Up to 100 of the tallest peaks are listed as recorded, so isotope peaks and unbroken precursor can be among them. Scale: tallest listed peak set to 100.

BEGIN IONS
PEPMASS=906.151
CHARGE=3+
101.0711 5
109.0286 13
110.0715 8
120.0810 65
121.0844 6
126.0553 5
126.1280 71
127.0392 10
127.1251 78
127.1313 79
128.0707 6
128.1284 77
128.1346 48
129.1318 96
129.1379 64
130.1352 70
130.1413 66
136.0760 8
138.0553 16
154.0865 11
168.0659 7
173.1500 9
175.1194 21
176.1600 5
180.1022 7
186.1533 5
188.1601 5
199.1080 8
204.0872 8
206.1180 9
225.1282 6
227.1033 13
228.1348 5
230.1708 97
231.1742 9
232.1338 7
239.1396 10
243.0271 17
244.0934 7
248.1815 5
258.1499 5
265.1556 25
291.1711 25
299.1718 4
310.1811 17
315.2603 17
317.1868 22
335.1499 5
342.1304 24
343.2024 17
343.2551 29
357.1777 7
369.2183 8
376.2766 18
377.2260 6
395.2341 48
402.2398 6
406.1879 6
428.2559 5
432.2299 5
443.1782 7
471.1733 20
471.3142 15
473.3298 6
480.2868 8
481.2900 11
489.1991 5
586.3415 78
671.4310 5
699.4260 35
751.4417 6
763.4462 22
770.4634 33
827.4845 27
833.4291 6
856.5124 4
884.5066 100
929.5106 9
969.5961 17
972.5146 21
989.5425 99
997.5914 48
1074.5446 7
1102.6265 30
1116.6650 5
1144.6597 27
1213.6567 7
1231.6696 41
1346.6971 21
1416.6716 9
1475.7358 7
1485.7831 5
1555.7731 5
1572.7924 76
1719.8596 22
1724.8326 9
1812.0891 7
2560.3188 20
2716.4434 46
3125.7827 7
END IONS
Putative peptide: (+229.16)-LQDLAGGIFPEDEIPEK(+229.16)AC(+57.02)R
Confidence in the match: 0.99
Other contenders: n/a
Chemical formula: C114[13C]8H196N28[15N]2O37S
Intensity explained: 78%
Backbone bonds with an ion: 18 of 19
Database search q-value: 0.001
Protein match: Ribosomal RNA processing protein 1 homolog A (RRP1, P56182)
Location: 331-350
Organism: Homo sapiens
Precursor neutral mass: 2715.431 Da
Residues whose order the peaks leave open: P15-E16
Peak assignments: 884.51 b7, 989.54 y6, 230.17 whole tag, 129.13 tag reporter, 127.13 tag reporter, 586.34 b3, 127.13 tag reporter, 128.13 tag reporter, 1572.79 y11, 126.13 tag reporter, 130.14 tag reporter, 130.14 tag reporter, 120.08 immonium F, 129.14 tag reporter, 128.13 tag reporter, 997.59 b8, 2716.44 precursor, 1231.67 y8, 699.43 b4, 770.46 b5, 1102.63 y7, 343.26 b1, 1144.66 b9, 827.48 b6, 342.13 int. PED, 763.45 y4, 1719.86 y12, 972.51 y6-17, 1346.70 y9, 175.12 y1, 471.17 int. PEDE, 315.26 a1, 969.60 a8, 471.31 b2, 227.10 int. PE, 231.17 whole tag isotope, 199.11 int. PE-28, 244.09 int. QD, 357.18 int. QDL, 1475.74 y10, 1213.66 y8-18, 406.19 y3, 121.08 immonium F isotope, 1485.78 b12, 1116.67 a9, 1555.77 y11-17, 228.13 int. GGI, 671.43 a4, 489.20 int. FPED, 101.07 immonium Q, 335.15 y2, 299.17 int. LAGG, 856.51 a7

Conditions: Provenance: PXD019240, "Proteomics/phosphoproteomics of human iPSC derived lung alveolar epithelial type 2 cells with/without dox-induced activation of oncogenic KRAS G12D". Sample: Homo sapiens. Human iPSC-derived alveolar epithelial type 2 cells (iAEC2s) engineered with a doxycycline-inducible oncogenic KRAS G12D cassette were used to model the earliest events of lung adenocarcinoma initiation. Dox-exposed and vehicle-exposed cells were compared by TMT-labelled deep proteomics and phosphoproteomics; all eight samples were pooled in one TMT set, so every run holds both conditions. The sample: strain: iPSC line with NKX2-1 GFP and SFTPC tdTomato reporters; material: iPSC-derived alveolar epithelial type 2 cells; genotype: doxycycline-inducible KRAS G12D in AAVS1; extract: whole proteome; tmt mix: doxycycline vs vehicle. Peptides were generated by digestion with trypsin. Acquisition was done on Q Exactive HF-X. Fragment m/z values are singly charged equivalents where a charge could be assigned, and as recorded otherwise.